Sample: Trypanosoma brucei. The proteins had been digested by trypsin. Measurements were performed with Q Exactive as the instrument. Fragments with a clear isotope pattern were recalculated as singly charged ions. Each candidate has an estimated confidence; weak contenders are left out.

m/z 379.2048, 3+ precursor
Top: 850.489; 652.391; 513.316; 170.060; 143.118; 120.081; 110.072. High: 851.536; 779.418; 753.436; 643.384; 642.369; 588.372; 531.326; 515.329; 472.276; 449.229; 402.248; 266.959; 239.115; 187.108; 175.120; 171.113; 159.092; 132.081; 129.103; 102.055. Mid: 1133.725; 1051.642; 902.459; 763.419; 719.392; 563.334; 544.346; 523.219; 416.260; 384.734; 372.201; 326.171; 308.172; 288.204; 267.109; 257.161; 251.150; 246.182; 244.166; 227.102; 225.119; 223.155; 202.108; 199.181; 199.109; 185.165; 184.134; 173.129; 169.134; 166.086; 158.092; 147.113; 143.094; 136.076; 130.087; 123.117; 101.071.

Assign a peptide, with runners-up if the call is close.
WGIHEPQLR
Match confidence: almost certain

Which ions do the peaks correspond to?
[(101.071, "immonium Q"), (102.055, "immonium E"), (110.072, "immonium H"), (158.092, "y1-NH3"), (159.092, "immonium W"), (175.120, "y1"), (257.161, "y4++"), (288.204, "y2"), (308.172, "GIH internal"), (416.260, "y3"), (513.316, "y4"), (779.418, "y6")]

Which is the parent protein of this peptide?
Flagellar Member 5 (Tb09.211.4280, Q38D82), residues 898 to 906.

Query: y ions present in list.
y1, y2, y3, y4 and y6.